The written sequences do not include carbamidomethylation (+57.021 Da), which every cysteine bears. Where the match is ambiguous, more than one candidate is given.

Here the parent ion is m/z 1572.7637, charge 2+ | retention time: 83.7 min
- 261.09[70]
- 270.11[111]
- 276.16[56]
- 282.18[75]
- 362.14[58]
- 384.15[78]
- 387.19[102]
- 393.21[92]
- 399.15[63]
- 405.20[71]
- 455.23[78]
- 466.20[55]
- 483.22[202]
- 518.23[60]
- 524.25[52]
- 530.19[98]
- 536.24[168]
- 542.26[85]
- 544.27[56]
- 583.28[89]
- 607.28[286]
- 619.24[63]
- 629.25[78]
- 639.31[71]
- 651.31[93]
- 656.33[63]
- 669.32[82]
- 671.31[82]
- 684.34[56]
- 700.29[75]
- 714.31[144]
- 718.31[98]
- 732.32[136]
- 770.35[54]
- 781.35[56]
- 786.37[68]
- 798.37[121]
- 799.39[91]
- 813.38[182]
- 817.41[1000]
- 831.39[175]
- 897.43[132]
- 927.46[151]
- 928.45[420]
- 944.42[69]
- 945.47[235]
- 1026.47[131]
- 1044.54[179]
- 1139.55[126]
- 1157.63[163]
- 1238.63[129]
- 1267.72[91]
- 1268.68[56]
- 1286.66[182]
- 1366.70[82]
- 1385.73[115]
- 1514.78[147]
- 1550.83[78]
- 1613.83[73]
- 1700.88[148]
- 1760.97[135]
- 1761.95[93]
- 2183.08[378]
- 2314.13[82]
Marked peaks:
- y2, 276.16
- y3, 405.20
- y4, 536.24
- y5, 607.28
- y7, 817.41
- y8, 945.47
- y9, 1044.54
- y10, 1157.63
- y11, 1286.66
- y12, 1385.73
- y13, 1514.78
- y15, 1700.88
- y20, 2183.08
- y21, 2314.13
- b7, 732.32
- b8, 831.39
- y3-H2O, 387.19
- y4-H2O, 518.23
- y8-H2O, 927.46
- y8-NH3, 928.45
- b7-H2O, 714.31
- b8-H2O, 813.38
- b9-H2O, 944.42
- int. EM, 261.09
- int. PGD, 270.11
- int. PIA, 282.18
- int. TEM, 362.14
- int. PGDN, 384.15
- int. PGDNV, 483.22
- int. PIAME, 542.26
- int. PIAMEE, 671.31
Sequence: LAEGTEMVMPGDNVSVT(+27.99)VELVQPIAMEEK - fairly confident, 90%
Molecular formula: C134H222N32O48S3 | Theoretical neutral mass: 3143.5076 Da | Error: +1.7 ppm | Matched intensity: 66% | Cleavages seen: 15 of 28 | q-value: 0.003

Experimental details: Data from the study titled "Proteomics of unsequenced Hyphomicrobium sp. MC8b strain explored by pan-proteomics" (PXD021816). The biological source of the sample is Hyphomicrobium sp. MC8b. enzyme=trypsin. Spectra from Q Exactive HF.